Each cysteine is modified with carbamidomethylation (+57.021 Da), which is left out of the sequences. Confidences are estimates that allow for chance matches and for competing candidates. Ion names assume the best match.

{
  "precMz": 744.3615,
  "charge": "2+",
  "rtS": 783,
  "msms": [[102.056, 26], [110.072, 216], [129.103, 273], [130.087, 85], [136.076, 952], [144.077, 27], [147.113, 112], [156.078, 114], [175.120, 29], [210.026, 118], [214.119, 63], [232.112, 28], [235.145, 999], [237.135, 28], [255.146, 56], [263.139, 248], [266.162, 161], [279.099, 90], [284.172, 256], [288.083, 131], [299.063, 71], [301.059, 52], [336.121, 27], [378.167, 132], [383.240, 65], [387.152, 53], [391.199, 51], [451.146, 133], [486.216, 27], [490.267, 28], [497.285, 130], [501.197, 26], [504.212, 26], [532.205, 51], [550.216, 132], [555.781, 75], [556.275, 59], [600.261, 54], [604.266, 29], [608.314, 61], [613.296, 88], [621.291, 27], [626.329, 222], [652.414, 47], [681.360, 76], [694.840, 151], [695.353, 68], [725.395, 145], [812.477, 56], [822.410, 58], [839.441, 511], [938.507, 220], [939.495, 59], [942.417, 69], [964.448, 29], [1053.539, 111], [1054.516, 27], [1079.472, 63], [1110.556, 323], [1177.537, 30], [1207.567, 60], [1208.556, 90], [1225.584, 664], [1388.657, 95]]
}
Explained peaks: 102.056 [imm(E)], 110.072 [imm(H)], 129.103 [y1-H2O+], 130.087 [y1-NH3+], 136.076 [imm(Y)], 147.113 [y1+], 214.119 [VN internal], 235.145 [a2+], 237.135 [VH internal], 263.139 [b2+], 266.162 [y2-H2O+], 279.099 [YD internal], 284.172 [y2+], 288.083 [DGD internal], 336.121 [YDG internal], 378.167 [b3+], 383.240 [y3+], 387.152 [DGDV internal], 451.146 [YDGD internal], 497.285 [y4+], 532.205 [b5-H2O+], 550.216 [b5+], 555.781 [y10++], 608.314 [y5-H2O+], 613.296 [y11++], 626.329 [y5+], 725.395 [y6+], 822.410 [y7-NH3+], 839.441 [y7+], 938.507 [y8+], 1053.539 [y9+], 1110.556 [y10+], 1207.567 [y11-H2O+], 1208.556 [y11-NH3+], 1225.584 [y11+], 1388.657 [y12+]
First choice: VYDGDVNVENVHK (0.99)
Modified residues: none | Formula: C64H98N18O23 | Theoretical neutral mass: 1486.7052 Da | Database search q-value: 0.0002 | Source protein: DnaJ homolog subfamily C member 16 (PF3D7_1108700, Q8IIR6) | Position in protein: 496-508 | Species: Plasmodium falciparum | Precursor neutral mass: 1486.708 Da | Order not fixed by the main ion series: none

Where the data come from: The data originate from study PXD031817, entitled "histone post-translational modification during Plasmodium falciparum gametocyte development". Taxonomy: Plasmodium falciparum 3D7. The study characterizes histone post-translational modifications in Plasmodium falciparum gametocytes across development. Histones were extracted from early (day 4, stage II), middle (day 8, stage III-IV) and late (day 12, stage V) gametocytes and analysed by mass spectrometry. The sample: strain: 3D7; material: gametocytes; extract: acid-extracted histones, in-gel digest. Proteolytic enzyme: trypsin. The experiment used Q Exactive Plus as its mass spectrometer.